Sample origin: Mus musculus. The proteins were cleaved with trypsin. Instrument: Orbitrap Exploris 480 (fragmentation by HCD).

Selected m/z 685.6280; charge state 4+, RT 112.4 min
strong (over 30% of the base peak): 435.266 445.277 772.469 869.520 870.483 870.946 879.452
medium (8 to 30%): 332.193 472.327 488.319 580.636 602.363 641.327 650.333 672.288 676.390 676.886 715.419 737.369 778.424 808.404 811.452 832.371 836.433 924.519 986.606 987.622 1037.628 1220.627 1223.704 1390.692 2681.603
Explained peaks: [(488.319, "y4"), (602.363, "y5"), (772.469, "y7"), (869.520, "y8"), (435.266, "y8^2+"), (778.424, "b15^2+"), (879.452, "b17^2+"), (870.946, "b17-17^2+")]
Suggested sequence: HLDRVDAVLVTHAGADSLPGLNSLLR
P(correct): 0.90
Modifications: none | Molecular formula: C119H199N37O37 | Calculated monoisotopic mass: 2738.4828 Da | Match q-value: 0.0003 | Protein match: Microtubule-associated protein 1S (Map1s, Q8C052) | Position in protein: 274-299 | Protein's organism: Mus musculus | Order not shown by the fragments: H1-A15, D16-S17, G20-L21, S23-R26